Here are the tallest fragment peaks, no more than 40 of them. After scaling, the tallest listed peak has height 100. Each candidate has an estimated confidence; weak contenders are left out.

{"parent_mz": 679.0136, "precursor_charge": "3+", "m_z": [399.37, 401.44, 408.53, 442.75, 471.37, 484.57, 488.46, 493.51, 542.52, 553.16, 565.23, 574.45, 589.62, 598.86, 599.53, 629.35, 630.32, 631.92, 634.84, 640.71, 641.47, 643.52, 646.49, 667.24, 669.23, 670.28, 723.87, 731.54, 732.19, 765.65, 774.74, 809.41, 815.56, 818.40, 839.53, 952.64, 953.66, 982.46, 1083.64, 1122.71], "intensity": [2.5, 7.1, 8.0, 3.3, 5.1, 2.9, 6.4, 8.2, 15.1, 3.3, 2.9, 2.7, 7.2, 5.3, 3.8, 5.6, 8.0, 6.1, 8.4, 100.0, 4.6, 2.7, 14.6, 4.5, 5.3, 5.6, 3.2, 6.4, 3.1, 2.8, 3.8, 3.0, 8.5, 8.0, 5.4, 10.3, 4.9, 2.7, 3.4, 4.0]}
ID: no confident match
Neutral mass: 2034.019 Da

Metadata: Sample from Arabidopsis thaliana. Seedlings grown in liquid culture 10 d with 14N or 15N nitrogen; mixed 1:1 (treated/control); soluble proteins methanol/chloroform precipitated, trypsin digested, SCX fractionated, TiO2 phosphopeptide enrichment, LC-MS/MS on LTQ Orbitrap. Run on LTQ Orbitrap. The fragment scans are low resolution (about ±0.5 m/z).